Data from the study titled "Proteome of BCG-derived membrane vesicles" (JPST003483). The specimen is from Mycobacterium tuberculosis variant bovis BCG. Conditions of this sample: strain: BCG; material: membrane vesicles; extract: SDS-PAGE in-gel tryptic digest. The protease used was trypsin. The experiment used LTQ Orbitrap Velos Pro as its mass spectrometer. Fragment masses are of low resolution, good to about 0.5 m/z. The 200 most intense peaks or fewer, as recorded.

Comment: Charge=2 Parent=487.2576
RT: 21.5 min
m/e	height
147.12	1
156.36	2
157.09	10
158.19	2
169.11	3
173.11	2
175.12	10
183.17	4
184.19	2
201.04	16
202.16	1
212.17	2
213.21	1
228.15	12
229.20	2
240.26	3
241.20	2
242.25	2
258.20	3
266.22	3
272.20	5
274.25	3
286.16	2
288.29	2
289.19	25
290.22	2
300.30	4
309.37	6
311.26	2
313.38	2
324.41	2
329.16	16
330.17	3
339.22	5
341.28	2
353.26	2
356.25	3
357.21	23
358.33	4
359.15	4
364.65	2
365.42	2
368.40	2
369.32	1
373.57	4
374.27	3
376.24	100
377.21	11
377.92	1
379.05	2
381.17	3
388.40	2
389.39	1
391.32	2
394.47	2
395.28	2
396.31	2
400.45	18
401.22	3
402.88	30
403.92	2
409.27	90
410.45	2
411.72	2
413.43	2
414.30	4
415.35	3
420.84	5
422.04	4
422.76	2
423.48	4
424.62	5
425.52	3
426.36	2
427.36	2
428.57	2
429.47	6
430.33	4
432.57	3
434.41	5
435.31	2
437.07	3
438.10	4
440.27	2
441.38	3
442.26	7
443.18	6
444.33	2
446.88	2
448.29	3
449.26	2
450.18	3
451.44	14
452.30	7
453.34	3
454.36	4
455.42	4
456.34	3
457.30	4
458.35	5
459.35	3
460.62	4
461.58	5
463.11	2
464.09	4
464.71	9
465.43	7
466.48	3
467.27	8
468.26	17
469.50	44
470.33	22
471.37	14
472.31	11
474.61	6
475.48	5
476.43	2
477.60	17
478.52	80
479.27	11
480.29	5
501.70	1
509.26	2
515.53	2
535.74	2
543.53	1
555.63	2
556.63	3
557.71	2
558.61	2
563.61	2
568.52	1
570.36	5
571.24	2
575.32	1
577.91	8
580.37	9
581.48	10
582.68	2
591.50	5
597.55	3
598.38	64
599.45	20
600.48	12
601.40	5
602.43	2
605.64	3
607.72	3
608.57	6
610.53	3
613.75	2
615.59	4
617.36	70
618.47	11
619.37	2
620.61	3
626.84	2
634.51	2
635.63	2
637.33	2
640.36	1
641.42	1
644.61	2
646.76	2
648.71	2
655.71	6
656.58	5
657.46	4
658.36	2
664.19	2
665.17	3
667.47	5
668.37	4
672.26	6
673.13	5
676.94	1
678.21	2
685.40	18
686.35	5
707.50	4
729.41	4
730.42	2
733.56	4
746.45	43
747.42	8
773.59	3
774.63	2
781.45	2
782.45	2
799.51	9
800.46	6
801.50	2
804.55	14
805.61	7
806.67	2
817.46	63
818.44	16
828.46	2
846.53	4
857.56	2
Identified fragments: 376.24: y3; 409.27: y7^2; 478.52: p-18^2; 617.36: y5; 598.38: b6; 817.46: y7; 746.45: y6; 289.19: y2; 357.21: b4; 599.45: b6 13C; 685.40: b7; 468.26: b5-17; 818.44: y7 13C; 228.15: b3; 377.21: y3 13C; 618.47: y5 13C; 157.09: b2; 175.12: y1; 580.37: b6-18; 799.51: b8; 747.42: y6 13C; 467.27: b5-18; 339.22: b4-18; 686.35: b7 13C; 358.33: b4 13C; 781.45: b8-18
Candidates:
  GVAEQLSNR [confident, 99%]
Molecular formula: C39H68N14O15 | Backbone bonds with an ion: 6 of 8 | Measured neutral mass: 972.501 Da